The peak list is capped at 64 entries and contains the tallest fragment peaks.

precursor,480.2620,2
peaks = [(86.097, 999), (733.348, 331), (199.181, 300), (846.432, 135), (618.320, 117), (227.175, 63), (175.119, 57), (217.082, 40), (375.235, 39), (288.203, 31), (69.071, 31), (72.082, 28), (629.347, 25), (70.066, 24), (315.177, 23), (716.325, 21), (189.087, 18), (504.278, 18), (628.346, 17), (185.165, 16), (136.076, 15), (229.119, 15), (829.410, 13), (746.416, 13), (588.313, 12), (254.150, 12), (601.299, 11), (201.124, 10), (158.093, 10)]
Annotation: y1 175.119; y2 288.203; y3 375.235; y4 504.278; y5 618.320; y6 733.348; y7 846.432; b2 227.175; y1-NH3 158.093; y5-NH3 601.299; y6-NH3 716.325; y7-NH3 829.410; a2 199.181; int. ES-CO 189.087; int. SL 201.124; int. ES 217.082; int. LD 229.119; immonium L/I 86.097
Top candidate: ILDNESLR
Confidence: firm, 99%
Modified residues: none
Theoretical neutral mass: 958.5084 Da
Mass error: +1.1 ppm
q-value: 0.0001
Neutral mass: 958.509 Da
Residues the ladder does not order: none

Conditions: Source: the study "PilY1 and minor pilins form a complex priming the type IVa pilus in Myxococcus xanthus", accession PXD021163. The sample was prepared from Myxococcus xanthus DK 1622. Conditions of this sample: strain: DK1622 derivative. The digestion used trypsin. Spectrometer: Q Exactive.